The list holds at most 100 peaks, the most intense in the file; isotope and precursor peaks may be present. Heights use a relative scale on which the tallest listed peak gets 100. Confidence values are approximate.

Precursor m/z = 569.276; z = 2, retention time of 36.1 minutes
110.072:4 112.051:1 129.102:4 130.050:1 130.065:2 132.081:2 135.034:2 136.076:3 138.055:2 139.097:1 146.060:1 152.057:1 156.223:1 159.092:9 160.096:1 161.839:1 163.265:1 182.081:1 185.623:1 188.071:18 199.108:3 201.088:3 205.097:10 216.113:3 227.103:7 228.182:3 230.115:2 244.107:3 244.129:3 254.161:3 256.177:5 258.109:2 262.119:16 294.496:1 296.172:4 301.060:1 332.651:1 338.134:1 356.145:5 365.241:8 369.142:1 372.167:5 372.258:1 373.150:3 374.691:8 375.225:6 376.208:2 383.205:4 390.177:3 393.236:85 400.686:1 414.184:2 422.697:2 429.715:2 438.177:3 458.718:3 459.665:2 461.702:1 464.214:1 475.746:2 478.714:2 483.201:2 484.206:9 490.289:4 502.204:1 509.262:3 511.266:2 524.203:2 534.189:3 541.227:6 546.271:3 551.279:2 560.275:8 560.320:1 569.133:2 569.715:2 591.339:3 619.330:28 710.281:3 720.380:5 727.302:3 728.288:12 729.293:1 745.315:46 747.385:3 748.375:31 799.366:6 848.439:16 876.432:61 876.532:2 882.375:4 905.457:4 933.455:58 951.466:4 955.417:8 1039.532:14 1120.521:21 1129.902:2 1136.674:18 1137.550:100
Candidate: RVHPEEQGW
How sure: 0.99
Chemical formula: C50H72N16O15 | Backbone bonds with an ion: 7 of 8 | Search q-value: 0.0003 | Source protein: Melanophilin (MLPH, Q9BV36) | Location: 94-102 | Precursor neutral mass: 1136.537 Da
Fragment assignments: 110.072 = immonium H, 159.092 = immonium W, 160.096 = immonium W iso1, 199.108 = PE-CO internal, 205.097 = y1, 227.103 = PE internal, 228.182 = a2, 230.115 = EQ-CO internal, 244.107 = y2-H2O, 256.177 = b2, 258.109 = EQ internal, 262.119 = y2, 338.134 = PEE-H2O internal, 356.145 = PEE internal, 365.241 = a3, 372.167 = y3-H2O, 373.150 = y3-NH3, 374.691 = b6 2+, 375.225 = b3-H2O, 376.208 = b3-NH3, 390.177 = y3, 393.236 = b3, 429.715 = b7-H2O 2+, 458.718 = b8-NH3 2+, 484.206 = PEEQ internal, 490.289 = b4, 541.227 = PEEQG internal, 560.275 = precursor-H2O 2+, 591.339 = a5, 619.330 = b5, 720.380 = a6, 727.302 = y6-H2O, 728.288 = y6-NH3, 729.293 = y6-NH3 iso1, 745.315 = y6, 748.375 = b6, 848.439 = a7, 876.432 = b7, 882.375 = y7, 905.457 = a8, 933.455 = b8, 1137.550 = precursor

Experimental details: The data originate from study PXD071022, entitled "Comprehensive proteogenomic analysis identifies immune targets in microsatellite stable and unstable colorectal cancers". Taxonomy: Homo sapiens. Sample conditions: material: primary tumor tissue (colon); clinical group: mucinous adenocarcinoma; extract: HLA class I peptides (W6/32 immunoprecipitation). Measurement was carried out with no protease digestion. Data were collected on Orbitrap Ascend.